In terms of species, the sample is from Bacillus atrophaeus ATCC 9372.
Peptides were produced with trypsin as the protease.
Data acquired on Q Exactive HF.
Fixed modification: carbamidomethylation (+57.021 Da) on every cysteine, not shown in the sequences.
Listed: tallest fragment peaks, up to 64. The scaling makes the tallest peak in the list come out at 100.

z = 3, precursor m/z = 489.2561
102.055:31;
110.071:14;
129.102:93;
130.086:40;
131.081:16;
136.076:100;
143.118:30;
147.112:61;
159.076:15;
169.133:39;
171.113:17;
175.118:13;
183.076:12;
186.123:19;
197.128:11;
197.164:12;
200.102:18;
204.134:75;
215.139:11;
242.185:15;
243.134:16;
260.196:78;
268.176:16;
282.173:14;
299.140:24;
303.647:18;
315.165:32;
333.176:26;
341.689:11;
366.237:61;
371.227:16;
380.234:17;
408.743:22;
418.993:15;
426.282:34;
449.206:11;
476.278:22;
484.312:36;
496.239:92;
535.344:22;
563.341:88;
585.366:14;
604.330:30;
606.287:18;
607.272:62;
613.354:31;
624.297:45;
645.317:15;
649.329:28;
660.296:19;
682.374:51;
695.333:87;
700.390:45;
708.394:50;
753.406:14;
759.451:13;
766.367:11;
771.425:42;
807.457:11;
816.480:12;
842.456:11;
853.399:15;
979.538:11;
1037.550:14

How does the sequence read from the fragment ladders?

Given a precursor m/z of 489.2561 and a charge of 3+, the neutral mass equals 1464.746 Da.

For the y series, read from the C-terminus and start from water plus a proton (19.018):
y1 147.112: +128.094 = K
y2 204.134: +57.022 = G
y3 333.176: +129.042 = E
y4 496.239: +163.063 = Y
y5 624.297: +128.058 = Q
y6 695.333: +71.036 = A
y7 766.367: +71.034 = A
y8 853.399: +87.032 = S
From the last y ion up to MH+: 612.35 = a gap, not read here

Here is the b series, read from the N-terminus and starting from a proton (1.007):
b2 242.185: +241.178 = possibly K + L/I
b3 371.227: +129.042 = E
b4 484.312: +113.085 = L/I
b5 613.354: +129.042 = E
b6 700.390: +87.036 = S
b7 771.425: +71.035 = A
b8 842.456: +71.031 = A

These singly charged ions give only part of the sequence: <241.178>ELESAAQYEGK. Each L may be isoleucine.

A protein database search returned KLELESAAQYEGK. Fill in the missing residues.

Gap 241.178 -> KL (241.179)
Whole peptide: calculated 1464.746 Da, measured 1464.746.

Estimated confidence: very high
Annotated peaks: E immonium 102.055 | y1-H2O 129.102 | y1-NH3 130.086 | int SA-CO 131.081 | Y immonium 136.076 | y1 147.112 | int SA 159.076 | y2-H2O 186.123 | int AQ 200.102 | y2 204.134 | int LE-CO 215.139 | b2 242.185 | int LE 243.134 | y5-H2O²⁺ 303.647 | y3-H2O 315.165 | y3 333.176 | b6-H2O²⁺ 341.689 | b3 371.227 | b4 484.312 | y4 496.239 | y5-H2O 606.287 | y5-NH3 607.272 | b5 613.354 | y5 624.297 | b6-H2O 682.374 | y6 695.333 | b6 700.390 | b7-H2O 753.406 | y7 766.367 | b7 771.425 | b8 842.456 | y8 853.399
Apparently also in the isolation window: GIVRHPVGYIDLK, charge 3, m/z 489.62; its peaks: b2 171.113 | y2 260.196 | b4 426.282 | b5 563.341 | y6 708.394 | y7 807.457 | b8 816.480 | b9 979.538